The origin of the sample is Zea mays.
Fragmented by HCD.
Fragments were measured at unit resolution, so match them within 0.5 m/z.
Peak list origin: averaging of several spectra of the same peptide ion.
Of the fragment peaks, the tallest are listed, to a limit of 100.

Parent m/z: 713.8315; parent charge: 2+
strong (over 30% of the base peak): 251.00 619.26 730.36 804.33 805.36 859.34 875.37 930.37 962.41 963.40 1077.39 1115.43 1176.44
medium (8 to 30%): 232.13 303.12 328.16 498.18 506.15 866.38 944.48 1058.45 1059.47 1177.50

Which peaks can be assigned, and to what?
232.13 (y2 +GR), 303.12 (y3 +A), 619.26 (y6 +TQS), 804.33 (y8 +GQ), 875.37 (y9 +A), 962.41 (y10 +S), 1077.39 (y11 +D), 1176.44 (y12 +V), 251.00 (b2 +SY), 944.48 (y10-H2O), 805.36 (y8 M+1), 963.40 (y10 M+1)

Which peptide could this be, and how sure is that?
SYVDSAGQTQSAGR (prob. 99%)

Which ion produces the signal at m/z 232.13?
The peak at m/z 232.13 belongs to y2, i.e. the last 2 residues (GR), charge 1+.

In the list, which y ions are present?
y2, y3, y6, y8, y9, y10, y11 and y12.

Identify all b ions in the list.
b2.